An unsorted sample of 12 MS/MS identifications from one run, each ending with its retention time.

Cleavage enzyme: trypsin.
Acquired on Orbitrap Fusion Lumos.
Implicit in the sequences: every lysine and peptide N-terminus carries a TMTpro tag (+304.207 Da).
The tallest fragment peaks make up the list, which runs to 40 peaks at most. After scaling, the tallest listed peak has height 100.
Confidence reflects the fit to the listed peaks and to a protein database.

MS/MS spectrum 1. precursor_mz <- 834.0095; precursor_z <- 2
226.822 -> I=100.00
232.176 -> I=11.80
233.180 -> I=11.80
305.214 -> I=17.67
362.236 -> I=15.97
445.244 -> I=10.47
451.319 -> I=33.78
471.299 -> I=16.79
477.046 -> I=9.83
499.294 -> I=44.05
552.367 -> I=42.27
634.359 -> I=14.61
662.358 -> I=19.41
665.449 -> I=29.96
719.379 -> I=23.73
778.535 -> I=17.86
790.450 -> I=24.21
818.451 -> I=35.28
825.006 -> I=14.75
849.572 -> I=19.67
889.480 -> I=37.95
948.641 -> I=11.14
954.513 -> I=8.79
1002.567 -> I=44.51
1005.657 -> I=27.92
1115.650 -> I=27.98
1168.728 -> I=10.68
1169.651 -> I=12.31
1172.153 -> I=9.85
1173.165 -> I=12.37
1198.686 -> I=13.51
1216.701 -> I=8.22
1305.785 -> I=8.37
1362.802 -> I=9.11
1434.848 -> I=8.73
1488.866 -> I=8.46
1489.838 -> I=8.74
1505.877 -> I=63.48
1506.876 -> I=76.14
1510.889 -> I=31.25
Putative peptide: GHYGVALLTK (99%)
Identified fragments:
mz,ion
1002.567,b7
499.294,b2
552.367,y2
889.480,b6
818.451,b5
451.319,y1
665.449,y3
1115.650,b8
1005.657,y7
790.450,a5
719.379,b4
849.572,y5
662.358,b3
778.535,y4
305.214,whole tag
471.299,a2
362.236,b1
825.006,precursor-H2O++
634.359,a3
1198.686,b9-H2O
948.641,y6
1168.728,y8
445.244,b6++
1305.785,y9
1216.701,b9
Elution time: 63.4 minutes

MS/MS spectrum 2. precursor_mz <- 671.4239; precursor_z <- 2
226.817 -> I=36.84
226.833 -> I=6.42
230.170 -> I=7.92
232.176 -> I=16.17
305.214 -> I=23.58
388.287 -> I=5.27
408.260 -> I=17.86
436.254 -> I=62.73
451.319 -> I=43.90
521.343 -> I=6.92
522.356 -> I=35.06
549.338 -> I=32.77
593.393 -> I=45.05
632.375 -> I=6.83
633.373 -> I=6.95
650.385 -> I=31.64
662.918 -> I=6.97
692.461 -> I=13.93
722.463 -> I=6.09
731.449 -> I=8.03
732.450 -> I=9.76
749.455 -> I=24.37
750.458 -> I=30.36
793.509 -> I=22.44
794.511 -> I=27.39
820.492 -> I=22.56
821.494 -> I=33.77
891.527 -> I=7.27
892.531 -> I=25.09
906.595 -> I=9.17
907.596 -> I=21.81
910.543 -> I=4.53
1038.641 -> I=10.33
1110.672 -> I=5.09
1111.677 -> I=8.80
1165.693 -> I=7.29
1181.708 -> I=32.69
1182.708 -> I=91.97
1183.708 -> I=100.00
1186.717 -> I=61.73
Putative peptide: MITVAAK (99%)
Identified fragments:
mz,ion
436.254,b1
593.393,y3
451.319,y1
522.356,y2
549.338,b2
650.385,b3
749.455,b4
305.214,whole tag
820.492,b5
793.509,y5
408.260,a1
692.461,y4
906.595,y6
731.449,b4-H2O
891.527,b6
521.343,a2
632.375,b3-H2O
Elution time: 62.2 minutes

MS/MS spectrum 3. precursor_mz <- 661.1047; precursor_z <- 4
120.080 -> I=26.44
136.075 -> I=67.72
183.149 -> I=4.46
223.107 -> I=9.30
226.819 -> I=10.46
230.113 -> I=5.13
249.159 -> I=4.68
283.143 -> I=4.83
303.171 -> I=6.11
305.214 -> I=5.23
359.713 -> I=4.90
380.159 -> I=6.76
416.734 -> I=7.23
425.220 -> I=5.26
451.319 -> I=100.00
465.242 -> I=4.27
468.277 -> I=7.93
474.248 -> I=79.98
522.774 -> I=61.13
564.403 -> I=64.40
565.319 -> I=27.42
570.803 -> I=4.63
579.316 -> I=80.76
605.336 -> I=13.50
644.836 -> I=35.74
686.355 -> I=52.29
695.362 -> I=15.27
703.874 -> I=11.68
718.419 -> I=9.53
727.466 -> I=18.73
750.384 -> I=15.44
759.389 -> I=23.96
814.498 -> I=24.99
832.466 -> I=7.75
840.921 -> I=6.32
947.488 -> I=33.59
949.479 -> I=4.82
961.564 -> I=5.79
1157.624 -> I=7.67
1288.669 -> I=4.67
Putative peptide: YHLNDPIMTQYFSYLK (99%)
Identified fragments:
mz,ion
451.319,y1
579.316,b7++
474.248,b5++
136.075,imm(Y)
564.403,y2
522.774,b6++
686.355,b9-H2O++
644.836,b8++
947.488,b5
120.080,imm(F)
814.498,y4
759.389,b10++
727.466,y3
750.384,b10-H2O++
695.362,b9++
605.336,b2
718.419,b3
468.277,b1
832.466,b4
1157.624,b7
416.734,b4++
840.921,b11++
303.171,b2++
961.564,y5
305.214,whole tag
230.113,int. TQ
359.713,b3++
1288.669,b8
570.803,b7-NH3++
465.242,b5-H2O++
Elution time: 86.0 minutes

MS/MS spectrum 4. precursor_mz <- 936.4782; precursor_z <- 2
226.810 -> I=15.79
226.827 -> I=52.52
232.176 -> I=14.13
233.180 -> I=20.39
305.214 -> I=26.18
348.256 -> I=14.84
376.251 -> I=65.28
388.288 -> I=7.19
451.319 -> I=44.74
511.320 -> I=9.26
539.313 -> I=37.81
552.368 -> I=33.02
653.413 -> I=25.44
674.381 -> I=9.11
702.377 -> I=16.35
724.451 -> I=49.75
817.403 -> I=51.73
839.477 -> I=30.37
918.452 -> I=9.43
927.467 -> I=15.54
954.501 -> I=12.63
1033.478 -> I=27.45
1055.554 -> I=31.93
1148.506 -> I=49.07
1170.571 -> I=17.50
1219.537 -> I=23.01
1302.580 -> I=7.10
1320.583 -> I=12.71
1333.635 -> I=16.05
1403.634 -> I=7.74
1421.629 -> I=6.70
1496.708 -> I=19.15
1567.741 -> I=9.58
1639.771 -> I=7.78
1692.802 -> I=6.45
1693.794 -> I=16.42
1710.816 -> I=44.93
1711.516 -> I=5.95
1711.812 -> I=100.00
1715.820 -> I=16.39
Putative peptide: AYYDTDDATTK (99%)
Identified fragments:
mz,ion
376.251,b1
817.403,b4
724.451,y4
1148.506,b7
451.319,y1
539.313,b2
552.368,y2
1055.554,y7
839.477,y5
1033.478,b6
305.214,whole tag
653.413,y3
1219.537,b8
1496.708,y10
1170.571,y8
702.377,b3
1333.635,y9
927.467,precursor-H2O++
348.256,a1
1320.583,b9
954.501,y6
918.452,b5
511.320,a2
674.381,a3
1403.634,b10-H2O
1302.580,b9-H2O
1421.629,b10
Elution time: 49.1 minutes

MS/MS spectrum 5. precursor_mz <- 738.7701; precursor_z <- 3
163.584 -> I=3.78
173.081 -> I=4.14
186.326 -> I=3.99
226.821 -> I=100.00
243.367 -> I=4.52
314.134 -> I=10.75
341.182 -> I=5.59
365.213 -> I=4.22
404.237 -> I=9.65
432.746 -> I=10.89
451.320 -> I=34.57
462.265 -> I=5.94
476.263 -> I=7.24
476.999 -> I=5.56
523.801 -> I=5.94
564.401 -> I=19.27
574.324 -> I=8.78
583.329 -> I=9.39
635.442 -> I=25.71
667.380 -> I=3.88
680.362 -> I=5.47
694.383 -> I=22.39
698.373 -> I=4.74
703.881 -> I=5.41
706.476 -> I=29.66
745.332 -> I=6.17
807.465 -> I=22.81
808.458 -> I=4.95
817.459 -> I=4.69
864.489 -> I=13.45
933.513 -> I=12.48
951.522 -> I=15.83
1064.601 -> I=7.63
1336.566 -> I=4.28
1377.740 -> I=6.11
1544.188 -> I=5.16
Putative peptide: FNQIGSLTETLAAIK (99%)
Identified fragments:
mz,ion
451.320,y1
706.476,y4
635.442,y3
807.465,b4
694.383,b3
564.401,y2
951.522,b6
864.489,b5
933.513,b6-H2O
1064.601,b7
1377.740,b10-H2O
Elution time: 91.4 minutes

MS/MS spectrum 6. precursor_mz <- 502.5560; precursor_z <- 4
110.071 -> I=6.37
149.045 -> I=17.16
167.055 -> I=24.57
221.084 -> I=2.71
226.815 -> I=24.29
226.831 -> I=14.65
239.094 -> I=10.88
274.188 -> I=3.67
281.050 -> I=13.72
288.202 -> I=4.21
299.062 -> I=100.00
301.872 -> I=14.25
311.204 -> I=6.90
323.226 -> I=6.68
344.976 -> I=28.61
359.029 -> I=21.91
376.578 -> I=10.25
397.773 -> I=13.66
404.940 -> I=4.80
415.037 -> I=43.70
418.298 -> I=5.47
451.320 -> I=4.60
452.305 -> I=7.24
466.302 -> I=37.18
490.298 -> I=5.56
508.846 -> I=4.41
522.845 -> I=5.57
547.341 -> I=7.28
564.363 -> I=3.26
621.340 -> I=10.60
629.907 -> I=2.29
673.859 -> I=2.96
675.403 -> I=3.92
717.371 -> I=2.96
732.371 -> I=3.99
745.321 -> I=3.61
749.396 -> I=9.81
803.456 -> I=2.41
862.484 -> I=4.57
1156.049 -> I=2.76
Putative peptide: KGHLTLQMTTLR (99%)
Identified fragments:
mz,ion
466.302,b3++
397.773,b2++
621.340,y5
749.396,y6
311.204,b3+++
110.071,imm(H)
522.845,b4++
490.298,y4
862.484,y7
288.202,y2
732.371,y6-NH3
564.363,b5-H2O++
629.907,b6++
Elution time: 57.9 minutes

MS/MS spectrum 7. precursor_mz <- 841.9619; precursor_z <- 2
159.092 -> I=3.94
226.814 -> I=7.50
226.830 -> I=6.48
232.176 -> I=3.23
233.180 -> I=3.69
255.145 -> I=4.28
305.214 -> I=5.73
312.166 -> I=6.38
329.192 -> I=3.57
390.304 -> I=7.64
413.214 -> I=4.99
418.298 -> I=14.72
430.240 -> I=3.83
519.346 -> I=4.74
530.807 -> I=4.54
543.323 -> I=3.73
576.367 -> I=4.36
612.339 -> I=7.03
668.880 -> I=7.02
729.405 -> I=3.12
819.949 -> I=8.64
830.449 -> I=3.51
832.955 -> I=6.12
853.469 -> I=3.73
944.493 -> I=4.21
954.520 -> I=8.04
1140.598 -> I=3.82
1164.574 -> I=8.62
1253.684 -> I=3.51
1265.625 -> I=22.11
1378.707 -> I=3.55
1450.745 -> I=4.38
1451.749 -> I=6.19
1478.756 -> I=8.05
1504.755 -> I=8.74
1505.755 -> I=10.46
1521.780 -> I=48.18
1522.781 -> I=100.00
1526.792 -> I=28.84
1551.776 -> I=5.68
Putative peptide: LTGYNTWLTGPR (99%)
Identified fragments:
mz,ion
1265.625,y11
418.298,b1
1164.574,y10
954.520,b6
390.304,a1
312.166,y3-NH3
832.955,precursor-H2O++
305.214,whole tag
413.214,y4-NH3
519.346,b2
576.367,b3
255.145,y2-NH3
944.493,y8
159.092,imm(W)
430.240,y4
1140.598,b7
853.469,b5
543.323,y5
329.192,y3
830.449,y7
1253.684,b8
729.405,y6
Elution time: 76.8 minutes

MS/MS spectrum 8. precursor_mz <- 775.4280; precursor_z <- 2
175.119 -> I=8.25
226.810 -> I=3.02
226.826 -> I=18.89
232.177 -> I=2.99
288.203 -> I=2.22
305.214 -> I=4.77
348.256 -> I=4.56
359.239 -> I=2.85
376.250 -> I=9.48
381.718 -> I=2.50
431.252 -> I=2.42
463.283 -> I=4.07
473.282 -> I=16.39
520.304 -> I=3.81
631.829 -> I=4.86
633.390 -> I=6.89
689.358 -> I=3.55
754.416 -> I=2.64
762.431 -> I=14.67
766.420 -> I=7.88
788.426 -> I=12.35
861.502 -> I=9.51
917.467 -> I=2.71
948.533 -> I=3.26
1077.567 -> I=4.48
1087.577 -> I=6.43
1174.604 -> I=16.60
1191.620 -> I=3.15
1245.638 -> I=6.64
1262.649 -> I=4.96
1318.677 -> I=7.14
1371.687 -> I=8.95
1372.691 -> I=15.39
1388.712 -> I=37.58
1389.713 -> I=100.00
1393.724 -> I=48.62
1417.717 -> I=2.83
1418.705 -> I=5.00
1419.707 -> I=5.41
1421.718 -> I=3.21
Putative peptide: ASGLEVSENAIR (99%)
Identified fragments:
mz,ion
1174.604,y11
473.282,y4
762.431,b5
788.426,y7
861.502,b6
376.250,b1
175.119,y1
766.420,precursor-H2O++
633.390,b4
1245.638,b10-NH3
1087.577,y10
1262.649,b10
305.214,whole tag
348.256,a1
1077.567,b8
463.283,b2
520.304,b3
689.358,y6
948.533,b7
1191.620,b9
359.239,y3
917.467,y8
288.203,y2
Elution time: 54.6 minutes

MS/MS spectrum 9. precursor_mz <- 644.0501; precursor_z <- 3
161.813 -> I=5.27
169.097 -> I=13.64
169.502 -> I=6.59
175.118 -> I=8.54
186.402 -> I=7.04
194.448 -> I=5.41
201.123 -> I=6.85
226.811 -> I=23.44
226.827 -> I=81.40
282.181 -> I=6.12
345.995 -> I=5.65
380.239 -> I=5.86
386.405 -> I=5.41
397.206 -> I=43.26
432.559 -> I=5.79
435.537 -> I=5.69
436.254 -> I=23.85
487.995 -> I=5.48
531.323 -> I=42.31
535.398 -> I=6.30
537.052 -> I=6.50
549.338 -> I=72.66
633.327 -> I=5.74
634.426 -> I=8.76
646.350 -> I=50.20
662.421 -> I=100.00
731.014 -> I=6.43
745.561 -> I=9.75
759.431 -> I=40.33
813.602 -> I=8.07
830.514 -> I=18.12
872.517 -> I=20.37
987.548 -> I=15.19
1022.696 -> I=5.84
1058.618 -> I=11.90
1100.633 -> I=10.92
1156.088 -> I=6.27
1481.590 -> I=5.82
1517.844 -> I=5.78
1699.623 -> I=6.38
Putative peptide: MIIPALDLIDGTVVR (99%)
Identified fragments:
mz,ion
662.421,b3
549.338,b2
646.350,y6
397.206,int. PALD
531.323,y5
759.431,y7
436.254,b1
872.517,y8
830.514,b5
987.548,y9
169.097,int. PA
1058.618,b7
1100.633,y10
634.426,a3
175.118,y1
201.123,int. TV
282.181,int. IPA
Elution time: 94.7 minutes

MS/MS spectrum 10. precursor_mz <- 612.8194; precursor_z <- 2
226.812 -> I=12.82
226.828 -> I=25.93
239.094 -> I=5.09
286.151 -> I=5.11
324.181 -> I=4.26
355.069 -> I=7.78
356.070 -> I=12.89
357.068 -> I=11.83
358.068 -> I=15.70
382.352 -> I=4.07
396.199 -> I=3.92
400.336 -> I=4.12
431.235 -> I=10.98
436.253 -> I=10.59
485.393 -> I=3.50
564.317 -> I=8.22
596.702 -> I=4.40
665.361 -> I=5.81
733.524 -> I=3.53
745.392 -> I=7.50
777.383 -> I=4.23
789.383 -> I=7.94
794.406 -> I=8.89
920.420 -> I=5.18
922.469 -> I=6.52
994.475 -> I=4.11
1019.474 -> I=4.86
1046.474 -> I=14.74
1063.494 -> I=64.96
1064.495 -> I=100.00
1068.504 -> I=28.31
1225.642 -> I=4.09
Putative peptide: MQTEQQR (98%)
Identified fragments:
mz,ion
431.235,y3
436.253,b1
794.406,b4
564.317,b2
789.383,y6
922.469,b5
665.361,b3
286.151,y2-NH3
777.383,b4-NH3
Elution time: 26.9 minutes

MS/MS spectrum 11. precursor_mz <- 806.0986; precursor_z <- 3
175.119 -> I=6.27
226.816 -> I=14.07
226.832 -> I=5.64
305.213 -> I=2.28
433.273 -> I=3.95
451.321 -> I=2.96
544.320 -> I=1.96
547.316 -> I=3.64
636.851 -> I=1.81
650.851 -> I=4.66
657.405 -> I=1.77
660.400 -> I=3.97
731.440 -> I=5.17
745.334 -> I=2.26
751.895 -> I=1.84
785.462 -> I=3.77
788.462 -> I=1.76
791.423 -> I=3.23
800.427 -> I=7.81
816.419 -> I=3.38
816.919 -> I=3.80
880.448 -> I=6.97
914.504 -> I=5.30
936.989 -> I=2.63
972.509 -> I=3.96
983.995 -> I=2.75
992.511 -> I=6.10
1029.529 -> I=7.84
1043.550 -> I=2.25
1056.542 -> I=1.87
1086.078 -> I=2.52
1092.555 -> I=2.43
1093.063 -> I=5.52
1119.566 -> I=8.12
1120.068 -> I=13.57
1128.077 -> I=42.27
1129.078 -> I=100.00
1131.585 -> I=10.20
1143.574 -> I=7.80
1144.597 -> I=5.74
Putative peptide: QNLAQQERTEEQLANIAR (99%)
Identified fragments:
mz,ion
1029.529,b15++
800.427,precursor-NH3+++
880.448,b12++
175.119,y1
992.511,y17++
1144.597,y10
914.504,y8
731.440,b4
650.851,y11++
660.400,b3
972.509,b14++
433.273,b1
816.919,b11++ isotope
785.462,y7
547.316,b2
816.419,b11++
983.995,y17-NH3++
936.989,b13++
1086.078,b16++
305.213,whole tag
1043.550,y9
544.320,y5
751.895,b10++
636.851,b8++
657.405,y6
Elution time: 57.9 minutes

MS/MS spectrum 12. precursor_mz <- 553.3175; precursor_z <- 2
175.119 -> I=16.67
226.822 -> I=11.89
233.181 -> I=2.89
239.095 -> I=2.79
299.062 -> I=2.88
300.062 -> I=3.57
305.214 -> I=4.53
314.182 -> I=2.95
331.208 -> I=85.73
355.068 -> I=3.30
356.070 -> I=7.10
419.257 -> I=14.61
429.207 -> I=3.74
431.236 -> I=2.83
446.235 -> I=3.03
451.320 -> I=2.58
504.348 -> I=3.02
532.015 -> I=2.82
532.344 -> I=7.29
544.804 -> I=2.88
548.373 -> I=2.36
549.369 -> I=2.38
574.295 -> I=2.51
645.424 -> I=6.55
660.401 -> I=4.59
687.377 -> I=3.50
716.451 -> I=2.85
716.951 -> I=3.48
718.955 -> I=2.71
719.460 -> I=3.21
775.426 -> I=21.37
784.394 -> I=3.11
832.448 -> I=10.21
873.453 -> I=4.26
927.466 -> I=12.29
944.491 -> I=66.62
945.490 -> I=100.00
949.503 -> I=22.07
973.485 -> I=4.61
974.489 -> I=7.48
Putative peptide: NIQDGVR (99%)
Identified fragments:
mz,ion
331.208,y3
775.426,b4
175.119,y1
419.257,b1
832.448,b5
532.344,b2
660.401,b3
305.214,whole tag
429.207,y4-NH3
687.377,y6
446.235,y4
504.348,a2
314.182,y3-NH3
544.804,precursor-NH3++
574.295,y5
Elution time: 36.3 minutes